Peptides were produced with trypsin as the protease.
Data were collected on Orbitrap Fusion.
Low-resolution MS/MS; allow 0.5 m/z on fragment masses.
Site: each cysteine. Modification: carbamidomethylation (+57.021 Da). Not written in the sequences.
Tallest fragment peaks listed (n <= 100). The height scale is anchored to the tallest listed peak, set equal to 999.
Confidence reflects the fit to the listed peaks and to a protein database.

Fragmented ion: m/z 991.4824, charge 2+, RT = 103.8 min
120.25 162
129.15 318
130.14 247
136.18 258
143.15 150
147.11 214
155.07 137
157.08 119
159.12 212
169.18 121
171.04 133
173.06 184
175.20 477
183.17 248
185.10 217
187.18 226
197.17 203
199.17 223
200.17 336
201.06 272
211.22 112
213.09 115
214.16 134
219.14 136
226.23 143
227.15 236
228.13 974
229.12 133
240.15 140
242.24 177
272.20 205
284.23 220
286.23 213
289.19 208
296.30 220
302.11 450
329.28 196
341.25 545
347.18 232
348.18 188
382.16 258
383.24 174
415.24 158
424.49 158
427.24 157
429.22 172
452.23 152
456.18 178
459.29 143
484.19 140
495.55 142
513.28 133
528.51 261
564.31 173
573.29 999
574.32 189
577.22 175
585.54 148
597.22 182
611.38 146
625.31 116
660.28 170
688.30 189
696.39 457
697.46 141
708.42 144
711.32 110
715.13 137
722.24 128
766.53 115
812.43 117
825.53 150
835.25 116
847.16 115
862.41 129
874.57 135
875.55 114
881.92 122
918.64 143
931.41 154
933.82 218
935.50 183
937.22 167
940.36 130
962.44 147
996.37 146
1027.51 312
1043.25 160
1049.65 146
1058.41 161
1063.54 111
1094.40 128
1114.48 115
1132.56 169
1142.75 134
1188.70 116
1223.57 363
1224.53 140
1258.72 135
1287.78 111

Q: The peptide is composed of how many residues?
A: It contains 17 residues.

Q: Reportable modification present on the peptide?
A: Yep: oxidation on M11.

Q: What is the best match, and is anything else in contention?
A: LNLATFVTTWM[+15.9949]DPEAEK
Certainty: secure, 99%

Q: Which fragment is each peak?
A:
mz,ion
129.15,y1-H2O
147.11,y1
159.12,immonium W
200.17,a2
228.13,b2
341.25,b3
347.18,y3
513.28,b5
573.29,y5
574.32,y5 isotope
660.28,b6
688.30,y6
835.25,y7
1223.57,y10
1224.53,y10 isotope

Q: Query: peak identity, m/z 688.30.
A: Assignment for m/z 688.30: y6, i.e. the last 6 residues (DPEAEK), charge 1+.

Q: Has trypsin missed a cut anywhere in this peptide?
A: None were missed.

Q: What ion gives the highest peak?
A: For m/z 573.29, the assignment is y5: the last 5 residues (PEAEK), charge 1+.

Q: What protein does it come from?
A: Glutamate decarboxylase (gadB, I7G5Y1), residues 63 to 79; it is shared, with other genes numbering 1.